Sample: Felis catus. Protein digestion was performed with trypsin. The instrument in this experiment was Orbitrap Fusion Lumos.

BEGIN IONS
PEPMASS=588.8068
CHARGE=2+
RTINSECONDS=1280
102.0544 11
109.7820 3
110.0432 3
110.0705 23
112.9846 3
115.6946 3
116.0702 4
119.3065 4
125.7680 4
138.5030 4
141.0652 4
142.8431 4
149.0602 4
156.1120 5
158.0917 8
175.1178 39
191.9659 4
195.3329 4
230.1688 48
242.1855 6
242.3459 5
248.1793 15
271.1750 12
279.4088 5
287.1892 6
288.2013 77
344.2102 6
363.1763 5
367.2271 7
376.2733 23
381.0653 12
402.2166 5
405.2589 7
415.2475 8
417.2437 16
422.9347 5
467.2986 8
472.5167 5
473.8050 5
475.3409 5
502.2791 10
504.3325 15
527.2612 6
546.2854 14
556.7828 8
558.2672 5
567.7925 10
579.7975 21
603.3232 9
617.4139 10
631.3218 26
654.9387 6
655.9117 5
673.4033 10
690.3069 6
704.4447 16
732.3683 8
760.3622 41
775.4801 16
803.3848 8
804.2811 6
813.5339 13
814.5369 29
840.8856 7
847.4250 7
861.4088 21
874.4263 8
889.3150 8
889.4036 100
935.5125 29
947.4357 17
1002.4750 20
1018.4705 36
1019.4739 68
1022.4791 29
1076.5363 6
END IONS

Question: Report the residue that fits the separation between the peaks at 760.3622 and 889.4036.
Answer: Peak-to-peak difference 129.0414; matches glutamate (E), residue mass 129.0426.

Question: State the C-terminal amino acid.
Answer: Arginine (R).

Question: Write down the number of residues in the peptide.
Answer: 9 residues in total.

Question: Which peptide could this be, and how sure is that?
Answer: (tmt)-GGASEEEIR
How sure: 99%

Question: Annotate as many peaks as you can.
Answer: b7 at 889.4036 | y2 at 288.2013 | cleaved tag at 230.1688 | b6 at 760.3622 | y1 at 175.1178 | b5 at 631.3218 | a7 at 861.4088 | parent-H2O^2 at 579.7975 | y3 at 417.2437 | y4 at 546.2854 | y2-NH3 at 271.1750 | Imm-E at 102.0544 | b4 at 502.2791 | a5 at 603.3232 | a6 at 732.3683 | y1-NH3 at 158.0917 | b3 at 415.2475 | b1 at 287.1892 | b2 at 344.2102

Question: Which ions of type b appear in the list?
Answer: b1, b2, b3, b4, b5, b6 and b7.

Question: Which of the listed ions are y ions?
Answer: y1, y2, y3 and y4.